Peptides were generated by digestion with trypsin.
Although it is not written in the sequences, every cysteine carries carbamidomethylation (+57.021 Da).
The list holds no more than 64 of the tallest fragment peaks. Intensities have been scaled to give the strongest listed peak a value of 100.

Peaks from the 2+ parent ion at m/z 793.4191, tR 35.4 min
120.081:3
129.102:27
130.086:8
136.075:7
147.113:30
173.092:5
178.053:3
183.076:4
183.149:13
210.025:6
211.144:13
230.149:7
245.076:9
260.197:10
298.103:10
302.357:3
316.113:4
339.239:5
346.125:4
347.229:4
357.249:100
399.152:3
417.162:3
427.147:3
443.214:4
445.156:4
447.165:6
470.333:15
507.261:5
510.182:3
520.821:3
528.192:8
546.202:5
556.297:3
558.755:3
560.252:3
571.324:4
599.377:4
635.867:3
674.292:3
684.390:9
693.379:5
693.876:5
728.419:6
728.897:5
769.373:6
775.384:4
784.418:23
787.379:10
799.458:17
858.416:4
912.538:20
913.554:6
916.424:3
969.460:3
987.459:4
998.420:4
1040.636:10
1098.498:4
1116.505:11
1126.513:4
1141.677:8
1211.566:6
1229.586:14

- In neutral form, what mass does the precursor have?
  The expression (m/z − 1.00728) × 2 evaluates to 1584.824 Da.

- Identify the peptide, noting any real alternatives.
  {"EADETKLAEEIPLK": 0.99}

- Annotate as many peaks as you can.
  y1-18 129.102 | y1-17 130.086 | y1 147.113 | a2 173.092 | b2-18 183.076 | IP-28 internal 183.149 | IP internal 211.144 | TK internal 230.149 | DE internal 245.076 | y2 260.197 | b3-18 298.103 | b3 316.113 | y3-18 339.239 | DET internal 346.125 | y3 357.249 | a4 417.162 | b4-18 427.147 | LAEE internal 443.214 | b4 445.156 | y4 470.333 | y9^2 520.821 | b5-18 528.192 | b5 546.202 | b10^2 558.755 | y5 599.377 | y11^2 635.867 | b6 674.292 | y12^2 693.379 | y12^2 M+1 693.876 | y6 728.419 | y13^2 728.897 | b7-18 769.373 | precursor-18^2 784.418 | b7 787.379 | y7 799.458 | b8 858.416 | y8 912.538 | b9-18 969.460 | b9 987.459 | y9 1040.636 | b10-18 1098.498 | b10 1116.505 | y10 1141.677 | b11-18 1211.566 | b11 1229.586

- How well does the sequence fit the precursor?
  Since the calculated m/z is 793.4196, the error works out to -0.6 ppm.

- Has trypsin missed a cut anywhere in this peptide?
  1: after K6.

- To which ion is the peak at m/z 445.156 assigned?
  At m/z 445.156 the ion is b4, which denotes the first 4 residues (EADE), charge 1+.